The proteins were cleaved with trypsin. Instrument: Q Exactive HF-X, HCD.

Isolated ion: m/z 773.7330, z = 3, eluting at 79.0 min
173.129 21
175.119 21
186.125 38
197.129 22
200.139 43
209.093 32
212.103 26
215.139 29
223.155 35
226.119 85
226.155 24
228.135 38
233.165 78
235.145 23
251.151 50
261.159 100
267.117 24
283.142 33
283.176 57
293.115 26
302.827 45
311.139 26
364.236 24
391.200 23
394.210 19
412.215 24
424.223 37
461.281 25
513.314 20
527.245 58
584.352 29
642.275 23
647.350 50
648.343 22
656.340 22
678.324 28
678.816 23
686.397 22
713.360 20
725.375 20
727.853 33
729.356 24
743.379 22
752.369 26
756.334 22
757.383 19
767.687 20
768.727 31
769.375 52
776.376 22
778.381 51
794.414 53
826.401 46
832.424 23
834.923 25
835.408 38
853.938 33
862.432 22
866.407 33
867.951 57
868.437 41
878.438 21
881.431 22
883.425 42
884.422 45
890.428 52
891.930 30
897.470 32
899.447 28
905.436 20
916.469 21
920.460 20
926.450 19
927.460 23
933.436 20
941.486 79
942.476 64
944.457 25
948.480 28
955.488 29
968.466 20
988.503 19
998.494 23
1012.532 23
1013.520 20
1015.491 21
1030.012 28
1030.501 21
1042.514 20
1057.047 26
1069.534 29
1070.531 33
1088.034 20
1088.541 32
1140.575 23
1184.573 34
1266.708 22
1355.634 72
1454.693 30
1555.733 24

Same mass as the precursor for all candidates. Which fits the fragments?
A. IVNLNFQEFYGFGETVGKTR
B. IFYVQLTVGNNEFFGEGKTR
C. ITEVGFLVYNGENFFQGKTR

B (IFYVQLTVGNNEFFGEGKTR).

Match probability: 99%
Peak annotations: 175.119 is y1; 461.281 is y4; 647.350 is y6; 794.414 is y7; 941.486 is y8; 1070.531 is y9; 1184.573 is y10; 1355.634 is y12; 678.324 is y12²⁺; 1454.693 is y13; 727.853 is y13²⁺; 1555.733 is y14; 778.381 is y14²⁺; 834.923 is y15²⁺; 948.480 is y17²⁺; 1030.012 is y18²⁺; 261.159 is b2; 424.223 is b3; 527.245 is y9-NH3²⁺; 769.375 is y14-H2O²⁺; 826.401 is y15-NH3²⁺; 890.428 is y16-NH3²⁺; 1013.520 is b18-H2O²⁺; 233.165 is a2; 391.200 is int(YVQ)